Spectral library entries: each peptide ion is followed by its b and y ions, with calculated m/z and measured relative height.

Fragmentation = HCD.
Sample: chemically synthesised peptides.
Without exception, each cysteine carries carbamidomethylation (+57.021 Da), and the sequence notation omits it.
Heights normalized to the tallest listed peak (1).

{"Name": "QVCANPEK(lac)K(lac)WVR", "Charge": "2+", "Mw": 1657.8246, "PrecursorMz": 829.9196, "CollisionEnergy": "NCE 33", "masses": [175.119, 228.134, 274.187, 388.165, 459.202, 460.267, 543.801, 600.822, 660.383, 860.499, 989.541, 1086.594, 1200.637, 1271.674], "heights": [0.14, 0.10, 0.06, 0.01, 0.01, 0.12, 0.13, 0.01, 0.13, 0.17, 0.07, 1.00, 0.27, 0.25], "ann": ["y1", "b2", "y2", "b3", "b4", "y3", "y7^2+", "y8^2+", "y4", "y5", "y6", "y7", "y8", "y9"]}

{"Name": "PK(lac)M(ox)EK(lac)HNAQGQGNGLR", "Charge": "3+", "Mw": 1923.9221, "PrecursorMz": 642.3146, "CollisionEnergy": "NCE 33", "masses": [175.119, 298.176, 513.240, 548.758, 701.369, 829.427], "heights": [0.82, 0.42, 0.55, 0.32, 1.00, 0.37], "ann": ["y1", "b2", "b7^2+", "b8^2+", "y7", "y8"]}

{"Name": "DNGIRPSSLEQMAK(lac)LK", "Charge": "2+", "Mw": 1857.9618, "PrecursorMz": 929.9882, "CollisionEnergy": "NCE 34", "masses": [147.113, 230.077, 260.197, 287.099, 400.183, 414.204, 460.313, 470.746, 531.350, 535.267, 556.284, 599.297, 662.391, 664.817, 700.335, 790.449, 800.393, 815.453, 827.401, 856.935, 872.475, 919.492, 940.485, 1069.527, 1197.586, 1303.693, 1328.626, 1399.663, 1459.794, 1599.780, 1712.864], "heights": [0.39, 0.06, 0.54, 0.11, 0.02, 0.03, 0.47, 0.03, 0.22, 0.18, 0.27, 0.28, 0.11, 0.14, 0.07, 0.07, 0.04, 0.06, 0.08, 0.03, 0.53, 0.05, 0.20, 0.53, 0.57, 0.23, 0.27, 1.00, 0.03, 0.51, 0.12], "ann": ["y1", "b2", "y2", "b3", "b4", "b8^2+", "y3", "b9^2+", "y4", "b10^2+", "b5", "b11^2+", "y5", "b12^2+", "b13^2+", "y6", "b14^2+", "y14^2+", "b8", "b15^2+", "y15^2+", "y7", "b9", "b10", "b11", "y11", "b12", "b13", "y12", "b14", "b15"]}

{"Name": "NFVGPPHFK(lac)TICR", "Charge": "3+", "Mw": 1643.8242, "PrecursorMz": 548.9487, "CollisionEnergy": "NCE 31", "masses": [175.119, 224.620, 262.119, 418.208, 448.234, 515.261, 565.792, 642.830, 749.397, 896.466, 1284.652], "heights": [0.69, 0.02, 0.56, 0.05, 0.01, 0.03, 0.02, 1.00, 0.80, 0.01, 0.08], "ann": ["y1", "y3^2+", "b2", "b4", "y3", "b5", "y8^2+", "y10^2+", "y5", "y6", "y10"]}

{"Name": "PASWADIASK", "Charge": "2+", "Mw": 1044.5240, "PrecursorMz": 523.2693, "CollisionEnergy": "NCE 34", "masses": [147.113, 169.097, 234.145, 256.129, 305.182, 418.266, 513.246, 533.293, 604.330, 628.273, 741.357, 790.409, 812.394, 877.441, 948.479], "heights": [0.31, 0.88, 0.34, 0.37, 0.45, 0.42, 0.03, 0.30, 0.54, 0.20, 0.04, 0.31, 0.10, 1.00, 0.71], "ann": ["y1", "b2", "y2", "b3", "y3", "y4", "b5", "y5", "y6", "b6", "b7", "y7", "b8", "y8", "y9"]}